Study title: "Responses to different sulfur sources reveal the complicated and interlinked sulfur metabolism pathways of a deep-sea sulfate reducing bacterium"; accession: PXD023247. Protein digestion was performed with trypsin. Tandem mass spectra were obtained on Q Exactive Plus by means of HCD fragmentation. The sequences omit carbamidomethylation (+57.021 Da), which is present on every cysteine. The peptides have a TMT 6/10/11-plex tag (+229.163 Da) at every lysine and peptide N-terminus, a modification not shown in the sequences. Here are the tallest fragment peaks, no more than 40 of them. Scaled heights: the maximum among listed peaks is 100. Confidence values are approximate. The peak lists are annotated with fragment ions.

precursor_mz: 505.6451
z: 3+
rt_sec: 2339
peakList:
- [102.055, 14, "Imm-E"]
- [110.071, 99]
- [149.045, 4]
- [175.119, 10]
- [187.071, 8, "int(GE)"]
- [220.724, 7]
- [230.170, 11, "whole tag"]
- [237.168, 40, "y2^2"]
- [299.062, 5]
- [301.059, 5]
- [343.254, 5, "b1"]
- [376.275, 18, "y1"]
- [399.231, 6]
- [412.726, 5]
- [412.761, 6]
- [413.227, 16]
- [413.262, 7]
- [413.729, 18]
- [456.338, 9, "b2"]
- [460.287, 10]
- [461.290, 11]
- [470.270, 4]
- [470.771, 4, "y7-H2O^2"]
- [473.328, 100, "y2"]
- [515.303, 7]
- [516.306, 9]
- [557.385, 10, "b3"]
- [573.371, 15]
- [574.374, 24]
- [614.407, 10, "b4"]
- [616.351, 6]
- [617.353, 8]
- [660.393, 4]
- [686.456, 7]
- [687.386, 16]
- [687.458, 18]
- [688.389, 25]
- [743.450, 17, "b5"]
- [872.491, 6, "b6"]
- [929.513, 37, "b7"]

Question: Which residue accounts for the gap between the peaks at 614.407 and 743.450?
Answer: Between the peaks lies a gap of 129.043, matching glutamate (E), for which the residue mass is 129.043.

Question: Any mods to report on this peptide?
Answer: Modifications to report: none.

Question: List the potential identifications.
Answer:
  ILTGEEGLPK | near certain

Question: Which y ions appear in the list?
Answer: y1 and y2.

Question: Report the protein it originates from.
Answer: NAD-dependent epimerase/dehydratase family protein (E8L03_01300, A0ABX6NAL7), residues 25 to 34; the same sequence is also encoded elsewhere (other genes: 1).

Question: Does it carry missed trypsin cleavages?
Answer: No site was missed.

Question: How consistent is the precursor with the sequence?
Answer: A theoretical m/z of 505.6447 puts the error at +0.9 ppm.